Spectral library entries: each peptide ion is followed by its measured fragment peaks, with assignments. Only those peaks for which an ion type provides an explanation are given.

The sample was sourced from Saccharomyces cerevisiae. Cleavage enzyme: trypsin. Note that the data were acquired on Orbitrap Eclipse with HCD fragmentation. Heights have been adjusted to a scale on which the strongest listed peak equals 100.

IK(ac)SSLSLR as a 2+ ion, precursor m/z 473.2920
1) 112.087 : 3 = immonium R-NH3
2) 126.092 : 92 = immonium K(ac)-NH3
3) 143.118 : 6 = immonium K(ac)
4) 158.093 : 14 = y1-NH3
5) 175.120 : 100 = y1
6) 271.178 : 9 = y2-NH3
7) 284.199 : 7 = b2
8) 288.204 : 48 = y2
9) 416.750 : 4 = y7++
10) 575.354 : 11 = y5
11) 662.385 : 72 = y6
12) 832.491 : 26 = y7
Reliability: 99%

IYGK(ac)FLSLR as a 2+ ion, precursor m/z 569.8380
1) 120.081 : 4 = immonium F
2) 126.092 : 56 = immonium K(ac)-NH3
3) 136.076 : 82 = immonium Y
4) 143.118 : 3 = immonium K(ac)
5) 175.120 : 14 = y1
6) 249.161 : 37 = a2
7) 277.156 : 8 = b2
8) 288.204 : 5 = y2
9) 334.178 : 2 = b3
10) 375.204 : 3 = internal GK(ac)F
11) 375.236 : 8 = y3
12) 391.199 : 8 = internal YGK(ac)
13) 488.321 : 13 = y4
14) 504.283 : 2 = b4
15) 513.294 : 7 = y8++
16) 538.268 : 2 = internal YGK(ac)F
17) 635.389 : 32 = y5
18) 805.494 : 9 = y6
19) 845.491 : 2 = y7-NH3
20) 862.516 : 100 = y7
21) 1025.579 : 32 = y8
Reliability: 99%